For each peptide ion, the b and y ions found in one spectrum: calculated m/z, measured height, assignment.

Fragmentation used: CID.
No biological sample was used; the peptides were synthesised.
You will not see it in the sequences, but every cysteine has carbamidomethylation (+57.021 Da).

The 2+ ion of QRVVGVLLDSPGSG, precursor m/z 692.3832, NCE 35
1067.621[100] b10
639.394[95] b6
745.373[92] y8
654.867[90] b13^2+
317.146[85] y4
980.589[59] b9
865.562[53] b8
632.289[53] y7
752.478[47] b7
404.178[45] y5
483.304[30] b4
901.463[26] y10
519.205[21] y6
611.351[19] b12^2+
1000.531[11] y11
384.235[8] b3
534.314[7] b10^2+
540.325[6] b5
285.167[5] b2
582.840[4] b11^2+
1099.599[4] y12
844.441[4] y9
628.354[2] y13^2+
433.285[2] b8^2+
1164.674[1] b11
220.093[1] y3
1221.695[1] b12
1255.700[1] y13

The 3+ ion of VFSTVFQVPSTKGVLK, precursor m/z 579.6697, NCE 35
745.932[100] y14^2+
602.358[16] y11^2+
819.467[10] y15^2+
247.144[9] b2
702.417[7] y13^2+
651.893[6] y12^2+
534.292[5] b5
415.261[4] y8^2+
829.514[2] y8
528.824[1] y10^2+
334.176[1] b3
464.795[1] y9^2+
435.224[1] b4
416.287[1] y4
908.488[1] b8
739.406[1] b14^2+
928.583[1] y9
809.419[1] b7
645.429[1] y6
689.872[1] b13^2+
681.361[1] b6
366.734[1] y7^2+
1203.710[1] y11
260.197[1] y2
323.218[1] y6^2+
1056.641[1] y10
795.948[1] b15^2+
1477.805[1] b14
1321.715[1] b12
1193.620[1] b11

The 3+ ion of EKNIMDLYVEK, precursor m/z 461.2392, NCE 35
766.398[100] y6
538.287[74] y4
449.223[48] y7^2+
375.224[42] y3
383.703[22] y6^2+
651.371[22] y5
326.189[15] y5^2+
269.647[14] y4^2+
308.660[10] b5^2+
276.155[8] y2
422.715[5] b7^2+
485.272[4] b4
731.339[4] b6
258.145[3] b2
616.312[3] b5
618.302[3] b10^2+
147.113[2] y1
504.247[2] b8^2+
626.834[2] y10^2+
366.173[1] b6^2+
553.781[1] b9^2+
897.439[1] y7
188.116[1] y3^2+
844.423[1] b7
505.765[1] y8^2+
372.188[1] b3
243.140[1] b4^2+
562.786[1] y9^2+

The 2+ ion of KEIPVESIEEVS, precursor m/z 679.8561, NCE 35
627.335[100] b11^2+
988.483[47] y9
371.229[36] b3
577.801[36] b10^2+
1154.594[27] b10
696.393[17] b6
896.509[16] b8
663.320[16] y6
567.350[14] b5
792.362[10] y7
1025.551[9] b9
783.425[8] b7
463.203[7] y4
576.288[6] y5
205.118[4] y2
513.279[4] b9^2+
258.145[3] b2
1101.567[2] y10
1230.610[1] y11
468.282[1] b4
334.161[1] y3
891.431[1] y8
392.216[1] b7^2+
1253.662[1] b11

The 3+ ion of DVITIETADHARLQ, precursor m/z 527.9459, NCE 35
627.826[100] y11^2+
215.103[35] b2
577.302[22] y10^2+
328.187[13] b3
429.234[7] b4
520.760[6] y9^2+
718.381[5] b13^2+
405.714[4] y7^2+
542.318[2] b5
739.385[2] y6
661.839[2] b12^2+
370.196[1] y6^2+
671.361[1] b6
487.299[1] y4
772.409[1] b7
810.422[1] y7
416.262[1] y3
312.682[1] y5^2+
624.358[1] y5
548.269[1] b10^2+
583.788[1] b11^2+
244.153[1] y4^2+
733.902[1] y13^2+
260.160[1] y2
843.446[1] b8
911.469[1] y8
958.473[1] b9
1040.512[1] y9
1322.670[1] b12

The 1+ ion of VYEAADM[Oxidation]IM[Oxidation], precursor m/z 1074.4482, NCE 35
909.402[100] b8
796.318[43] b7
683.274[30] y6
812.316[21] y7
541.200[20] y4
612.237[15] y5
426.173[11] y3
649.283[8] b6
534.256[4] b5
975.380[2] y8
463.219[2] b4
392.182[1] b3

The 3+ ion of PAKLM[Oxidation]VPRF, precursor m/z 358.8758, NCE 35
489.284[100] y8^2+
419.240[58] y3
453.765[24] y7^2+
518.309[9] y4
328.694[9] b6^2+
455.271[6] b8^2+
210.124[5] y3^2+
778.428[5] y6
166.086[4] y1
410.276[3] b4
665.344[3] y5
279.159[2] b5^2+
169.097[2] b2
389.718[2] y6^2+
557.312[1] b5
322.187[1] y2
377.220[1] b7^2+
333.176[1] y5^2+
259.658[1] y4^2+
656.380[1] b6
205.642[1] b4^2+
149.100[1] b3^2+

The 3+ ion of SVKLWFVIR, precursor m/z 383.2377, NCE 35
481.303[100] y7^2+
288.203[73] y2
267.674[34] y4^2+
307.687[32] b5^2+
534.340[27] y4
761.434[25] b6
614.366[24] b5
187.108[23] b2
430.755[22] b7^2+
194.139[19] y3^2+
175.119[19] y1
417.255[15] y6^2+
428.287[11] b4
387.271[10] y3
530.837[9] y8^2+
360.713[8] y5^2+
158.105[3] b3^2+
315.203[2] b3
860.503[2] b7
487.297[1] b8^2+
833.503[1] y6
214.647[1] b4^2+
144.605[1] y2^2+
720.419[1] y5

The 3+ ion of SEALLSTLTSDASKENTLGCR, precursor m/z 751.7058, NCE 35
870.415[100] y16^2+
926.957[90] y17^2+
1019.018[59] y19^2+
983.499[38] y18^2+
719.833[36] y13^2+
720.346[36] y6
826.899[27] y15^2+
669.309[20] y12^2+
776.375[15] y14^2+
514.287[14] b5
288.119[12] b3
401.203[10] b4
625.793[9] y11^2+
392.171[8] y3
505.255[7] y4
931.473[7] b18^2+
824.407[6] b16^2+
874.931[6] b17^2+
702.367[6] b7
767.386[6] b15^2+
815.451[5] b8
606.303[5] y5
601.319[5] b6
1003.531[4] b10
217.082[4] b2
568.280[4] y10^2+
916.499[3] b9
489.245[3] y8^2+
532.761[3] y9^2+
849.388[1] y7
425.198[1] y7^2+
1118.558[1] b11
1276.627[1] b13
1083.539[1] y20^2+
977.483[1] y8
1064.515[1] y9
1189.595[1] b12
1135.552[1] y10
1404.722[1] b14
253.131[1] y4^2+
1533.764[1] b15
1337.611[1] y12
335.150[1] y2
303.655[1] y5^2+
1250.579[1] y11
1647.807[1] b16

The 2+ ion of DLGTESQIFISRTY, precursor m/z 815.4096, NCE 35
526.262[100] y4
786.414[76] y6
724.873[59] b13^2+
1104.557[55] b10
639.346[41] y5
1347.690[39] b12
844.405[35] b8
674.349[34] b12^2+
991.473[28] b9
439.230[24] y3
701.354[24] y12^2+
1114.589[24] y9
899.499[23] y7
1191.589[16] b11
283.129[14] y2
731.321[12] b7
1027.557[11] y8
1243.632[11] y10
757.896[7] y13^2+
516.230[6] b5
603.262[4] b6
672.843[4] y11^2+
387.187[4] b4
622.320[3] y10^2+
1401.701[3] y12
1344.679[2] y11
286.140[1] b3
1448.738[1] b13
514.282[1] y8^2+
450.253[1] y7^2+
229.118[1] b2

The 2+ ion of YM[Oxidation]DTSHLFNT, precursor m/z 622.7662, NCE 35
563.237[100] b9^2+
1011.424[49] b8
934.427[29] y8
864.356[22] b7
614.213[21] b5
541.235[13] y9^2+
234.108[10] y2
506.216[10] b8^2+
311.106[10] b2
751.272[8] b6
527.181[7] b4
426.133[6] b3
819.400[6] y7
718.352[5] y6
1125.467[5] b9
381.177[4] y3
432.681[3] b7^2+
494.261[3] y4
631.320[2] y5
1081.462[2] y9
376.139[1] b6^2+
467.717[1] y8^2+
410.203[1] y7^2+
316.164[1] y5^2+

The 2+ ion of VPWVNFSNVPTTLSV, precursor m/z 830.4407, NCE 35
1043.531[100] b9
617.350[90] y6
716.419[9] y7
944.462[8] b8
743.388[7] b6
482.276[7] b4
1342.679[6] b12
1455.763[5] b13
1241.631[4] b11
917.494[4] y9
1140.584[4] b10
520.298[3] y5
596.319[3] b5
318.202[3] y3
1064.562[2] y10
383.208[2] b3
1178.605[1] y11
419.250[1] y4
1277.674[1] y12

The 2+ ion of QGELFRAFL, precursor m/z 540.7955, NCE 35
475.248[100] b8^2+
653.377[95] y5
506.309[84] y4
766.461[43] y6
279.170[28] y2
315.130[21] b3
802.421[17] b7
428.214[13] b4
895.504[12] y7
949.489[10] b8
731.383[9] b6
401.714[8] b7^2+
350.207[7] y3
186.087[6] b2
575.282[6] b5
952.525[6] y8
366.195[5] b6^2+
448.255[4] y7^2+
476.766[4] y8^2+
327.192[1] y5^2+

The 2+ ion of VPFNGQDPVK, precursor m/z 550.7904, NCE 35
501.256[100] y9^2+
758.347[45] b7
343.234[33] y3
904.452[18] y8
757.384[13] y7
643.320[9] b6
643.341[9] y6
344.197[7] b3
452.730[6] y8^2+
954.468[4] b9
197.128[4] b2
458.240[4] b4
458.261[4] y4
1001.505[3] y9
246.181[1] y2
586.320[1] y5
855.400[1] b8
515.261[1] b5
379.196[1] y7^2+
322.174[1] y6^2+